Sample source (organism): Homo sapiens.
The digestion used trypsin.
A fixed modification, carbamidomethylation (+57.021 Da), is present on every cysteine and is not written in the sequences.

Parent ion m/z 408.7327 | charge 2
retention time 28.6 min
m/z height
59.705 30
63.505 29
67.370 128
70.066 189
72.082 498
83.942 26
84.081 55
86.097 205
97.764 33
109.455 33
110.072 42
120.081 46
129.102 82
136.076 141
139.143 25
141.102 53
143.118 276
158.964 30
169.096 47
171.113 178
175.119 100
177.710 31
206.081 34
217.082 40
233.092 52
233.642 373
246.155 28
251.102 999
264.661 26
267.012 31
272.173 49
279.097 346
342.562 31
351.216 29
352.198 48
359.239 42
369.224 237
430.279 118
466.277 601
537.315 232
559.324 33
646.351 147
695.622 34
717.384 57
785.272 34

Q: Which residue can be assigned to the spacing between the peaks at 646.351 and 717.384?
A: That is a gap of 71.033, so it matches alanine (A) (residue mass 71.037).

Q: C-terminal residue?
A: R = arginine.

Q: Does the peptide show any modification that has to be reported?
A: No modifications to list.

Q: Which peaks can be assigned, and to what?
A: imm V (72.08); imm L/I (86.10); a(2) (143.12); b(2) (171.11); y(1) (175.12); y(2) (246.16); y(3) (359.24); y(4) (430.28); y(5) (559.32); y(6) (646.35); y(7) (717.38)

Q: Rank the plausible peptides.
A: VASEALAR (confidence 0.99)